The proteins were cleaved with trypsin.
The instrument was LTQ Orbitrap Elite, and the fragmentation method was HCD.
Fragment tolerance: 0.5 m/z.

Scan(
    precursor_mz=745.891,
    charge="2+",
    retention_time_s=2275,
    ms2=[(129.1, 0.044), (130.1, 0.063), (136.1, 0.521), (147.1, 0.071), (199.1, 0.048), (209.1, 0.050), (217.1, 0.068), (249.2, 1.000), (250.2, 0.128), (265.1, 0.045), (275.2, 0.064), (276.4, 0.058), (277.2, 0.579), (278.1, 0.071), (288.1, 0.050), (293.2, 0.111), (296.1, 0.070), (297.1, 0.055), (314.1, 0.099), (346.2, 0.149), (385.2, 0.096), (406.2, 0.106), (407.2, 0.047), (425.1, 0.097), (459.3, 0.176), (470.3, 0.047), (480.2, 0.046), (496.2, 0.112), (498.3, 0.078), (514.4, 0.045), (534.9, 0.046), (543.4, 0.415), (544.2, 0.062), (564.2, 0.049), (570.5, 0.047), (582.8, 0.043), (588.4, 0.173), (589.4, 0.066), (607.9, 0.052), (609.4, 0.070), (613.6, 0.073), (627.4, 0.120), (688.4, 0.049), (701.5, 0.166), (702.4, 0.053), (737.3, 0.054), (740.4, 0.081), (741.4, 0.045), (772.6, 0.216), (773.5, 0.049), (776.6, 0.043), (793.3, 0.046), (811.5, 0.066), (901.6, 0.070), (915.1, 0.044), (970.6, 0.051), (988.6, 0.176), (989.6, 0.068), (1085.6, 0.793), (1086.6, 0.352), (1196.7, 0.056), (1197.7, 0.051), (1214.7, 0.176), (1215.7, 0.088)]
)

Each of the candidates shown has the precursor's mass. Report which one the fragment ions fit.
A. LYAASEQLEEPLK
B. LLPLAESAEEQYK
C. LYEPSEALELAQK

Answer: C
For the b and y ions, the match counts are 4 for A, 1 for B and 15 for C.

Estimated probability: 0.99
Peak identities:
y1-18: 129.1
y1-17: 130.1
Imm-Y: 136.1
y1: 147.1
a2: 249.2
y2: 275.2
b2: 277.2
y3: 346.2
b3: 406.2
y4: 459.3
y10^2: 543.4
y5: 588.4
y5+i: 589.4
y11^2: 607.9
y6: 701.5
y6+i: 702.4
y7: 772.6
y7+i: 773.5
y8: 901.6
y9-18: 970.6
y9: 988.6
y9+i: 989.6
y10: 1085.6
y10+i: 1086.6
y11-18: 1196.7
y11: 1214.7
y11+i: 1215.7